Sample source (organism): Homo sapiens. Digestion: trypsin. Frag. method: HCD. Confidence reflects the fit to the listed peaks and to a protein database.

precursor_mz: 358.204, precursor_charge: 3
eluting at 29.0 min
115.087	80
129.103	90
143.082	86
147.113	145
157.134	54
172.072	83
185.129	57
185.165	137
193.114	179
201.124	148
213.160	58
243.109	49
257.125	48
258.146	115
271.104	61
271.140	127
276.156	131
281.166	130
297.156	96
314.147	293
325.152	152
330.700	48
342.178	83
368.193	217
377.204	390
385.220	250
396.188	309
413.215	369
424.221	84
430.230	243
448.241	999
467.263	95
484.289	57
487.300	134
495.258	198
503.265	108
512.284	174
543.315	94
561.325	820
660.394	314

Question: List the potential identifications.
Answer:
1. AANGVVLATEK (confidence 0.99)

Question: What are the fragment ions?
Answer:
mz,ion
115.087,a2+
129.103,y1-H2O+
143.082,b2+
147.113,y1+
157.134,internal-LA-CO
172.072,internal-NG
185.129,internal-LA
185.165,internal-VL-CO
213.160,internal-VL
243.109,internal-ANG
257.125,b3+
258.146,y2-H2O+
271.140,internal-NGV
276.156,y2+
281.166,y5++
314.147,b4+
330.700,y6++
342.178,internal-ANGV
377.204,y3+
385.220,a5+
396.188,b5-NH3+
413.215,b5+
430.230,y4-H2O+
448.241,y4+
484.289,a6+
495.258,b6-NH3+
512.284,b6+
543.315,y5-H2O+
561.325,y5+
660.394,y6+

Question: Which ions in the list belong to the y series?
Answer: y1, y2, y3, y4, y5 and y6.

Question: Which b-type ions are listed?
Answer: b2, b3, b4, b5 and b6.